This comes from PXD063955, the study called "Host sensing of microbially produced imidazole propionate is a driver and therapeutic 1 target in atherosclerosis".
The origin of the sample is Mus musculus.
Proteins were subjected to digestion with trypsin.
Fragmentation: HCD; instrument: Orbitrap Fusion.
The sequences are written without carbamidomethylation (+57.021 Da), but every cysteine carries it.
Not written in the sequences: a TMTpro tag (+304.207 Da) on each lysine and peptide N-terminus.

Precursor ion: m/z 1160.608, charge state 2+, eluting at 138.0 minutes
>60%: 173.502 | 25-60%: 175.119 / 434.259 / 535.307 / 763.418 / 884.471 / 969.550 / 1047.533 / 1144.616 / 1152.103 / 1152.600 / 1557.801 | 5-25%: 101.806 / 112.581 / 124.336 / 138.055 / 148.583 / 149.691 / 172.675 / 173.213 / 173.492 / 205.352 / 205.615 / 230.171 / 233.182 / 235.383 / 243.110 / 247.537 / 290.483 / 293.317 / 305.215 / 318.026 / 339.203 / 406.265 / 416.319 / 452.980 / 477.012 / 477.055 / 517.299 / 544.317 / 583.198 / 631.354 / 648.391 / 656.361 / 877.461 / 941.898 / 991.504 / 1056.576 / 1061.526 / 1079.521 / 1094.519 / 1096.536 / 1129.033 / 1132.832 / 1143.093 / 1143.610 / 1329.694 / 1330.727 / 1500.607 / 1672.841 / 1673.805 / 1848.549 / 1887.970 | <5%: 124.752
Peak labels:
mz,ion
175.119,y1+
544.317,y4+
631.354,y5+
969.550,y8+
1056.576,y9+
1143.610,y10+
1557.801,y14+
1672.841,y15+
434.259,b1+
535.307,b2+
648.391,b3+
763.418,b4+
877.461,b5+
991.504,b6+
656.361,y12-H2O++
517.299,b2-H2O+
406.265,a1+
1152.103,precursor-NH3++
339.203,int. PLQ
305.215,whole tag
1144.616,y10+ M+1
1152.600,precursor-NH3++ M+1
Peptide: ETIDNNSVSSPLQSLQQR
Conf.: 99%
Molecular formula: C90[13C]7H163N27[15N]2O36; Theoretical neutral mass: 2319.1991 Da; Cleavages seen: 12 of 17; Source protein: Eukaryotic translation initiation factor 3 subunit E (Eif3e, P60229); Location: 194-211; Protein's organism: Mus musculus; Precursor neutral mass: 2319.201 Da; Order taken from the database: S7-V8, P11-Q13, L15-Q17